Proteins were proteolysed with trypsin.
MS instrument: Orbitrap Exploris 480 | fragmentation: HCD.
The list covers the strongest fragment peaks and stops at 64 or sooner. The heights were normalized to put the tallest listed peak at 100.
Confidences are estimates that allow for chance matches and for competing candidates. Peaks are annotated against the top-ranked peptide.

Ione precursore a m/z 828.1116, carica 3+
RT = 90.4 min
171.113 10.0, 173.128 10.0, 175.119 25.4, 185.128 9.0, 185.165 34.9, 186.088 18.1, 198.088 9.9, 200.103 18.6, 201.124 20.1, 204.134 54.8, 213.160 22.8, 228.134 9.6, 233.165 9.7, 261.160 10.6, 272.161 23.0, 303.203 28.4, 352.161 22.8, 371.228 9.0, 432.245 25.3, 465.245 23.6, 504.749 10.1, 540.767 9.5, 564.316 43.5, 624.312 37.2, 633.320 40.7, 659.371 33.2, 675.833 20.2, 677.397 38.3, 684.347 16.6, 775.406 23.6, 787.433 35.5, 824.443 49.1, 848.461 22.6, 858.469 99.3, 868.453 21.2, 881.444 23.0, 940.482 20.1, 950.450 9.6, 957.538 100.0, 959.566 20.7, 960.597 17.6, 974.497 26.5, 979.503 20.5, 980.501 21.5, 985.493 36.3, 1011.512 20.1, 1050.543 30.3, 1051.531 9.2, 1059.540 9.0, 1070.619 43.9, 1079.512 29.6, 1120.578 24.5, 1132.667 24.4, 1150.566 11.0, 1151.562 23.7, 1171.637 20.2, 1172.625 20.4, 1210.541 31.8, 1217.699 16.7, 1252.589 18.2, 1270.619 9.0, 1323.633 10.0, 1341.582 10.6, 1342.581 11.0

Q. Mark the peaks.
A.
- 204.134: y2
- 303.203: y3
- 432.245: y4
- 659.371: y6
- 787.433: y7
- 858.469: y8
- 957.538: y9
- 1070.619: y10
- 1217.699: y11
- 352.161: b3
- 465.245: b4
- 564.316: b5
- 677.397: b6
- 848.461: b9
- 979.503: b10
- 1050.543: b11
- 633.320: b13^2
- 624.312: b13-18^2
- 171.113: IG internal
- 185.165: LV-28 internal
- 186.088: AN internal
- 200.103: AQ internal
- 213.160: LV internal
- 228.134: NI internal
- 233.165: FL-28 internal
- 261.160: FL internal
- 980.501: b10+i

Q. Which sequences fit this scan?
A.
* VDHLVIGGGMANTFLVAQNIEVGK	0.99

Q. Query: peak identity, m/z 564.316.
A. It is b5 at m/z 564.316: the first 5 residues (VDHLV), charge 1+.

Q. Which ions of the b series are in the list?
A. b3, b4, b5, b6, b9, b10, b11 and b13.